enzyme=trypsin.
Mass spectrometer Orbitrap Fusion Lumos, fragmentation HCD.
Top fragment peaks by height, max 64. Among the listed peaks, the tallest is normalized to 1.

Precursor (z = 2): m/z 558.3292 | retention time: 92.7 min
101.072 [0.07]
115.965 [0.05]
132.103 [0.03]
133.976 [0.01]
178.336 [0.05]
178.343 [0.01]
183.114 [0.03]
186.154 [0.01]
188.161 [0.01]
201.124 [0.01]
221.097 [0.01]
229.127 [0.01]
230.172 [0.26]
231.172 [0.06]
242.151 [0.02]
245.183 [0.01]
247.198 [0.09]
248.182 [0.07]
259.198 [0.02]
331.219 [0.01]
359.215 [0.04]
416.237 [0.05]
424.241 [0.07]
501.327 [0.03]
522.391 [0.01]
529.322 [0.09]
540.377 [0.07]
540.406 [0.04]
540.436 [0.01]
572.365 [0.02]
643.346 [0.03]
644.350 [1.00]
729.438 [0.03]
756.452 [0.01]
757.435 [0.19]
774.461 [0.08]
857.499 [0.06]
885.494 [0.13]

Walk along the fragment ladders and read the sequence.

With m/z 558.3292 and charge 2+, the precursor has a neutral mass of 1114.644 Da.

From a start of one proton (1.007), the b ions read from the N-terminal end:
b1 359.215: +358.208 = E with the terminal +229.16
b2 416.237: +57.022 = G
b3 529.322: +113.085 = L/I
b4 644.350: +115.028 = D
b5 757.435: +113.085 = L/I
b6 885.494: +128.059 = Q
Delta mass, final b ion to full peptide (MH+ minus water): 212.15 = a gap that could be L/I + V

Partial sequence: [TMT6plex]-EGLDLQ{212.15}. L is written for L/I.

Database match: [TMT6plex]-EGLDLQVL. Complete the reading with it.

212.15 = VL (calculated 212.152)
Calculated mass 1114.644 Da; observed 1114.644 Da.

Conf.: 99%
Fragment annotation: {"101.07": "imm Q", "132.10": "y1", "230.17": "intact tag", "231.17": "y2", "242.15": "int(LQ)", "331.22": "a1", "359.22": "b1", "416.24": "b2", "501.33": "a3", "529.32": "b3", "644.35": "b4", "729.44": "a5", "757.44": "b5", "857.50": "a6", "885.49": "b6"}